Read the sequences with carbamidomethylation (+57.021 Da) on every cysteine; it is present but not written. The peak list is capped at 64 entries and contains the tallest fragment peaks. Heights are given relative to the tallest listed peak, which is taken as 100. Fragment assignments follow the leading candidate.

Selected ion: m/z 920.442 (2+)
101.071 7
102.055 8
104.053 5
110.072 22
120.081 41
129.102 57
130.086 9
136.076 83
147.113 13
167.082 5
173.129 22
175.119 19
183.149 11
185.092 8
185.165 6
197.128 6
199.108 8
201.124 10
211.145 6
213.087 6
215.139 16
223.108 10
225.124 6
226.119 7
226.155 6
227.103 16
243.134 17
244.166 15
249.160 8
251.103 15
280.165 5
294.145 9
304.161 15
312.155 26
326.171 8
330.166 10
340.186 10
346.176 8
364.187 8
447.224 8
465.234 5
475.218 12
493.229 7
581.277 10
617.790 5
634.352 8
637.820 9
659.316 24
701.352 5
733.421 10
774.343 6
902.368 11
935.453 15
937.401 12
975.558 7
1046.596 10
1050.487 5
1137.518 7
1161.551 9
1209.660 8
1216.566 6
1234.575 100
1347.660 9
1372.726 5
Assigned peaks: 175.119 is y1 +R, 659.316 is y5, 774.343 is y6 +D, 937.401 is y7 +Y, 1050.487 is y8 +L, 1137.518 is y9 +S, 1234.575 is y10 +P, 617.790 is y10²⁺, 1347.660 is y11 +L, 243.134 is b2 +EL, 330.166 is b3 +S, 493.229 is b4 +Y, 1216.566 is y10-H2O, 225.124 is b2-H2O, 312.155 is b3-H2O, 475.218 is b4-H2O, 102.055 is a1, 215.139 is a2, 465.234 is a4, 167.082 is int PS-H2O, 173.129 is int LS-CO, 183.149 is int LP-CO, 185.092 is int PS, 201.124 is int LS, 211.145 is int LP, 223.108 is int SY-CO, 251.103 is int SY, 346.176 is int LSY-H2O, 364.187 is int LSY, 136.076 is imm Y
Rank 1: ELSYLPSLYDYSAYR (confident, 99%)
Elemental formula: C86H122N18O27; Calculated mass: 1838.8727 Da; Cleavages seen: 10 of 14; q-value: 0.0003; Precursor neutral mass: 1838.869 Da

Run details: The proteins were cleaved with trypsin. The mass spectrometer used for acquisition was Q Exactive HF-X.